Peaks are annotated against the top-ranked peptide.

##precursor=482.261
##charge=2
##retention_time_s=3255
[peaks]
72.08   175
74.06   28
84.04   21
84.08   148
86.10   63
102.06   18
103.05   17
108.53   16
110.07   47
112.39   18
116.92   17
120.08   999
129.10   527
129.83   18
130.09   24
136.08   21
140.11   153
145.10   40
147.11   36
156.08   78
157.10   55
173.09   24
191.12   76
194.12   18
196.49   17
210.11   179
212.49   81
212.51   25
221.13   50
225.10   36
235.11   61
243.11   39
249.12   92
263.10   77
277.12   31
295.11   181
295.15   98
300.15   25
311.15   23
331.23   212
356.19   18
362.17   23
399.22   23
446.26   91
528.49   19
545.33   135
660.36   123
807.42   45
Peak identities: 147.11 y1 | 331.23 y2 | 446.26 y3 | 545.33 y4 | 660.36 y5 | 807.42 y6 | 157.10 b2 | 130.09 y1-NH3 | 129.10 a2 | 235.11 int(FD-CO) | 263.10 int(FD) | 300.15 int(DK[Propionyl]) | 362.17 int(VFD) | 399.22 int(VDK[Propionyl]) | 72.08 immonium V | 84.08 immonium K-NH3 | 120.08 immonium F
Proposed peptides:
- GVFDVDK[Propionyl]K (prob. 90%)
Chemical formula: C44H70N10O14
Calculated monoisotopic mass: 962.5073 Da
Matched intensity: 64%
Cleavages seen: 6 of 7
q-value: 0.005
From protein: Succinyl-CoA:3-ketoacid coenzyme A transferase 1, mitochondrial (Oxct1, Q9D0K2)
Location: 474-481
Species: Mus musculus
Order not shown by the fragments: G1-V2

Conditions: Organism(s): Mus musculus. The digesting enzyme was trypsin. Spectrometer: Q Exactive HF.